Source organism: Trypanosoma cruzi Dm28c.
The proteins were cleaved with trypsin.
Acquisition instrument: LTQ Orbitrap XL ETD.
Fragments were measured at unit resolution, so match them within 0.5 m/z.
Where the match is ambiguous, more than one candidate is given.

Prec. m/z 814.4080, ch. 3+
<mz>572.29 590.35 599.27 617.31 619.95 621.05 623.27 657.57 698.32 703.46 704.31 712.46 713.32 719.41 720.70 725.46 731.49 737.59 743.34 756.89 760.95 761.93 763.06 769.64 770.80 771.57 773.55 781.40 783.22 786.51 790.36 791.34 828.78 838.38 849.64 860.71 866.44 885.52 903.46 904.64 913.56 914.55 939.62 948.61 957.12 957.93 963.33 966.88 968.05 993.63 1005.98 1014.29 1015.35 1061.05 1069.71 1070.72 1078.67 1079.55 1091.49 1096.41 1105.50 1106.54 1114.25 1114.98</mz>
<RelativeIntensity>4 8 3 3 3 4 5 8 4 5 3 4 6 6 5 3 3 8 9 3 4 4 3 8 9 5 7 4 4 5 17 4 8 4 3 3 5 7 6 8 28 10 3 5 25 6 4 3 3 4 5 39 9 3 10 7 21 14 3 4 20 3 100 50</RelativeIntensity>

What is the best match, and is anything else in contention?
TLAENSGLDVQHC[Carbamidomethyl]LISLQEASR (prob. 99%)

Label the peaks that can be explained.
590.35 y5 | 703.46 y6 | 743.34 y20 3+ | 770.80 y13 2+ | 786.51 b8 | 790.36 y7 | 791.34 y7 iso1 | 903.46 y8 | 913.56 y16 2+ | 957.12 y17 2+ | 1014.29 y18 2+ | 1069.71 y19-H2O 2+ | 1078.67 y19 2+ | 1105.50 y20-NH3 2+ or y20-H2O 2+ | 1114.25 y20 2+